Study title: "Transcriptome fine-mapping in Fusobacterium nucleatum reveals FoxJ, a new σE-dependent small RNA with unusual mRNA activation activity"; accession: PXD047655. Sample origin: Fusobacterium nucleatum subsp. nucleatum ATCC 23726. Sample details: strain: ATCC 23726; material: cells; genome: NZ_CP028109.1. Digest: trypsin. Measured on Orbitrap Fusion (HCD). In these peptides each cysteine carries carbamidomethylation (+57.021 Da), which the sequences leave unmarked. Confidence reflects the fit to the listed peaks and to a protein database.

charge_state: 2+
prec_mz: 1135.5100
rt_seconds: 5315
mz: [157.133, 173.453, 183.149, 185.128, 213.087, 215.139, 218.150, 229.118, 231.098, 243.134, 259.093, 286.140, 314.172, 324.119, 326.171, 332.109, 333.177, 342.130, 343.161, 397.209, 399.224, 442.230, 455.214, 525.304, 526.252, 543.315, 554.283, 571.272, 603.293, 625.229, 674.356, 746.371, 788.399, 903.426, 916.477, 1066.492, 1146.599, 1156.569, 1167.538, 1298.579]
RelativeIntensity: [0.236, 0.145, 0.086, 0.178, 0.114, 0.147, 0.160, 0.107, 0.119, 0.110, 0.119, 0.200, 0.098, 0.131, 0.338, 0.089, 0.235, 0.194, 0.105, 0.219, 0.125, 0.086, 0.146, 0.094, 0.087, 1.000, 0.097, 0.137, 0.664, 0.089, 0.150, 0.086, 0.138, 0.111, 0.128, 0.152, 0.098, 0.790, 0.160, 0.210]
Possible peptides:
#1 AIEETEGEIMTYDNMPIDAK	secure, 98%
Modifications: none; Calculated monoisotopic mass: 2269.0130 Da; Error: -3.3 ppm; Backbone bonds with an ion: 11 of 19; Protein's organism: Fusobacterium nucleatum; Neutral mass: 2269.005 Da
Matched peaks: 543.315 y5; 326.171 int PID; 157.133 a2; 333.177 y3; 397.209 int PIDA; 1298.579 y11; 185.128 b2; 1167.538 y10; 218.150 y2; 1066.492 y9; 674.356 y6; 788.399 y7; 903.426 y8; 314.172 b3; 525.304 y5-H2O; 526.252 b5-H2O